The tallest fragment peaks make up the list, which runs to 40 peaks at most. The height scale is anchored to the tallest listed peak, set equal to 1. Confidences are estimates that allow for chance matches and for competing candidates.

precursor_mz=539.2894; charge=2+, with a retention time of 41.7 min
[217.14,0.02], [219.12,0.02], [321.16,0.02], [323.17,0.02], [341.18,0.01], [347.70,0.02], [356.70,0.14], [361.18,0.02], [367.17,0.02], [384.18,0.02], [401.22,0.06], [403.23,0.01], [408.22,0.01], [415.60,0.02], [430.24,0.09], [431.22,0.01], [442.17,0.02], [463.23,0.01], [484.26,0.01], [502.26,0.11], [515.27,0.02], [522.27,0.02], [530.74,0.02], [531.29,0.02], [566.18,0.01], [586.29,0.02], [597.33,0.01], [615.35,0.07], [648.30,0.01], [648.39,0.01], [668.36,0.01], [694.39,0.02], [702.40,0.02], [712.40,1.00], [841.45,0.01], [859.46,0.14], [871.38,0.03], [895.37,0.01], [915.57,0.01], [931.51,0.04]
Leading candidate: FAFPLTPER (99%)
Mods: none
Theoretical neutral mass: 1076.5655 Da
Precursor error: -1.1 ppm
Intensity explained: 79%
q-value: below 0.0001
Neutral mass: 1076.564 Da
Stretches of unproven order: F1-A2, P7-R9
Labelled peaks: y6-H2O++ (347.70); y6++ (356.70); y3-NH3+ (384.18); y3+ (401.22); y7++ (430.24); b4+ (463.23); y4-H2O+ (484.26); y4+ (502.26); y5-H2O+ (597.33); y5+ (615.35); y6-H2O+ (694.39); y6+ (712.40); y7-H2O+ (841.45); y7+ (859.46)

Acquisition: The material is from Caulobacter vibrioides NA1000. Conditions of this sample: strain: NA1000; medium: PYE. Peptides were produced with trypsin as the protease. The instrument used was timsTOF Pro.